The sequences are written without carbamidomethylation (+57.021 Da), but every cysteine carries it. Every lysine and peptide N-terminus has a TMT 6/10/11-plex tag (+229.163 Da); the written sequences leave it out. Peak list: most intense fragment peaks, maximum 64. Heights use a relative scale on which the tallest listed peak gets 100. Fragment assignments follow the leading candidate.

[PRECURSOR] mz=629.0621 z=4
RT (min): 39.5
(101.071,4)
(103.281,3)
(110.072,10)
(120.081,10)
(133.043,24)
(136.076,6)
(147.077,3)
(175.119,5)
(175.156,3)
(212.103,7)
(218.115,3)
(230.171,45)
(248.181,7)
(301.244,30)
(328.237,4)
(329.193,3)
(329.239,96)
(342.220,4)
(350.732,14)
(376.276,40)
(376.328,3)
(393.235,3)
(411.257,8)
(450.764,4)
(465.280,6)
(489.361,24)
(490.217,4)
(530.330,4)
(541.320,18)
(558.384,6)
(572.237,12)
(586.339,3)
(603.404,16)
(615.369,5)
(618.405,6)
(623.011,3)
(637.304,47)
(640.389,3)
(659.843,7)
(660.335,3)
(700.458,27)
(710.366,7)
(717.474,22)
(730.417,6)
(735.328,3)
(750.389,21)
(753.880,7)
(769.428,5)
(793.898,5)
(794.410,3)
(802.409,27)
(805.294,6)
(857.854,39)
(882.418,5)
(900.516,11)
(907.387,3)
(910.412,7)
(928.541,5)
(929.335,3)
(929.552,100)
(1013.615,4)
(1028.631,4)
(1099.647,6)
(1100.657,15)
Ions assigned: 376.28 y1 +K | 489.36 y2 +I | 603.40 y3 +N | 700.46 y4 +P | 350.73 y4++ | 659.84 y9++ | 710.37 y10++ +T | 753.88 y11++ +S | 802.41 y12++ +P | 882.42 y13++ +C | 393.24 b1 +Y | 637.30 b3 +ED | 750.39 b4 +I | 910.41 b5 +C | 857.85 b12++ | 907.39 b13++ +V | 342.22 y4-NH3++ | 793.90 y12-NH3++ | 110.07 imm. H | 133.04 imm. C(cam) | 136.08 imm. Y | 230.17 intact tag
Suggested sequence: YEDICPSTHNMDVPNIK, carrying a sodium ion in place of a proton (+21.982 Da) at an undetermined site, 0.90
Observed mass: 2512.219 Da

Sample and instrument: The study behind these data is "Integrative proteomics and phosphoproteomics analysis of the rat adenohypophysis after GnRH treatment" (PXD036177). Organism(s): Rattus norvegicus. Sample details: material: adenohypophysis; multiplexed conditions: negative control and GnRH (gonadorelin) treated. Digestion protease: trypsin. Instrument: Q Exactive HF, HCD.